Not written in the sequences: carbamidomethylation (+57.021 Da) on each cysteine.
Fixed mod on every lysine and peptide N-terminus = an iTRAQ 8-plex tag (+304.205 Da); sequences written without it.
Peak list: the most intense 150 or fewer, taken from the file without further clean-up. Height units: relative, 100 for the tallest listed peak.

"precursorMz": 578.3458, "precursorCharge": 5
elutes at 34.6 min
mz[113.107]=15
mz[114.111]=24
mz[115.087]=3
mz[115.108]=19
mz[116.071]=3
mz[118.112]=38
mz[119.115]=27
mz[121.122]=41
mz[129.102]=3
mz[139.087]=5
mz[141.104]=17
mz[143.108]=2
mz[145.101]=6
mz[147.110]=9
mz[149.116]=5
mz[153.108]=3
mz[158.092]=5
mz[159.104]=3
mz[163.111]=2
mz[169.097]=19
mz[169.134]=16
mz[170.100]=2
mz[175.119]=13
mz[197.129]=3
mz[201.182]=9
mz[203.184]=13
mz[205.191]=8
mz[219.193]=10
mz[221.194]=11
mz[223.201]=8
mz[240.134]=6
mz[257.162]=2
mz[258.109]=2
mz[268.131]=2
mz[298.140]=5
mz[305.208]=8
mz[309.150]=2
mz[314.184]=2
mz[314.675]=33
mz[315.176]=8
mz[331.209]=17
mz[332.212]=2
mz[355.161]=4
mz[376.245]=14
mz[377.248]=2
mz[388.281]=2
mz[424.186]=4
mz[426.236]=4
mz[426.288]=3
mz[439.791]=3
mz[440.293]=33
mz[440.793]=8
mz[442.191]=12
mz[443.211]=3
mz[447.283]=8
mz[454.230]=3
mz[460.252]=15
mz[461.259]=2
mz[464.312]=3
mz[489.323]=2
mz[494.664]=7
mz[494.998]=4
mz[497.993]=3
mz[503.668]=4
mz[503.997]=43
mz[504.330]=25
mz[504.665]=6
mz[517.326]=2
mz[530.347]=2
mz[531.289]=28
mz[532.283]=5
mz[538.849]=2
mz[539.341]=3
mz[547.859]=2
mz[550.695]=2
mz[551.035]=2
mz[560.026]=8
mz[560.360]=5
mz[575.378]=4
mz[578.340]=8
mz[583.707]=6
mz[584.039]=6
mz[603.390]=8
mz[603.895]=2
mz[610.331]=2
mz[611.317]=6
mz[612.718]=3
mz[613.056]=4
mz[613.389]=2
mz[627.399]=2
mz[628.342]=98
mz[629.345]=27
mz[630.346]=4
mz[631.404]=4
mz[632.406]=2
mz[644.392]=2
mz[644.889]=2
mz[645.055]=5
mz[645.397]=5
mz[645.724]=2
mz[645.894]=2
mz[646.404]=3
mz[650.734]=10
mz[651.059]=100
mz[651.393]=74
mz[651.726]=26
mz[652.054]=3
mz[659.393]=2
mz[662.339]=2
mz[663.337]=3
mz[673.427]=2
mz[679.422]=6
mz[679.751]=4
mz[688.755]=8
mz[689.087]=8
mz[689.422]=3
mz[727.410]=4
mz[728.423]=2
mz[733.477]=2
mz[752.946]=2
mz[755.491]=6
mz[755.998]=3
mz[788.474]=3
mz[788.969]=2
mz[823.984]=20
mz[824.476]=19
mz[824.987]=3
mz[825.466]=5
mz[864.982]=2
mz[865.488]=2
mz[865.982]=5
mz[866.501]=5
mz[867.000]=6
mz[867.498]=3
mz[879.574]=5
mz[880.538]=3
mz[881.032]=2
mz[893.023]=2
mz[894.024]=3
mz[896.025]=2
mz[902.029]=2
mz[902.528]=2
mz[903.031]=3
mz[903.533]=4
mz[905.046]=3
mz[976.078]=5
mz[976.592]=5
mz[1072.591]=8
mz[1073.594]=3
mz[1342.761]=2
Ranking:
* AAKPTKPAASDLPVPAEGVR: secure
PTMs: only the fixed ones
Share of listed intensity explained: 72%
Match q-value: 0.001
Measured neutral mass: 2886.693 Da
Fragment matches: 113.11 (reporter ion), 114.11 (reporter ion), 115.11 (reporter ion), 118.11 (reporter ion), 119.12 (reporter ion), 121.12 (reporter ion), 158.09 (y1-NH3), 169.10 (int(PA)), 169.13 (int(PV-CO)), 170.10 (int(PA)+i), 175.12 (y1), 197.13 (int(PV)), 240.13 (int(PAA)), 257.16 (y2-NH3), 258.11 (int(AEG)), 298.14 (int(PAE)), 314.18 (y3-NH3), 314.68 (y6(2+)), 315.18 (y6(2+)+i), 331.21 (y3), 332.21 (y3+i), 355.16 (int(PAEG)), 376.25 (b1), 377.25 (b1+i), 440.29 (b3(2+)), 440.79 (b3(2+)+i), 442.19 (int(PAASD)), 447.28 (b2), 454.23 (int(PAEGV)), 460.25 (y4), 461.26 (y4+i), 504.00 (b6(3+)), 504.33 (b6(3+)+i), 504.67 (b6(3+)+2i), 530.35 (b5-H2O(2+)), 531.29 (y5), 539.34 (b5(2+)), 560.03 (b8(3+)), 560.36 (b8(3+)+i), 583.71 (b9(3+)), 584.04 (b9(3+)+i), 610.33 (y6-H2O), 611.32 (y6-NH3), 612.72 (b10(3+)), 613.06 (b10(3+)+i), 613.39 (b10(3+)+2i), 628.34 (y6), 629.35 (y6+i), 630.35 (y6+2i), 631.40 (int(KPT)), 632.41 (int(KPT)+i), 651.06 (b11(3+)), 651.39 (b11(3+)+i), 651.73 (b11(3+)+2i), 688.76 (b12(3+)), 689.09 (b12(3+)+i), 689.42 (b12(3+)+2i), 727.41 (y7), 755.49 (b6(2+)), 756.00 (b6(2+)+i), 824.48 (y8), 879.57 (b3), 976.08 (b11(2+))

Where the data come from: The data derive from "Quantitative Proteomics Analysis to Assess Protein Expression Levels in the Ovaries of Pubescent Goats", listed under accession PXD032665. Source organism: Capra hircus. Sample conditions: strain: Anhui white goat; material: ovary; itraq mix: prepubertal and pubertal ovaries. Digestion enzyme: trypsin. Instrument for these spectra: Q Exactive HF.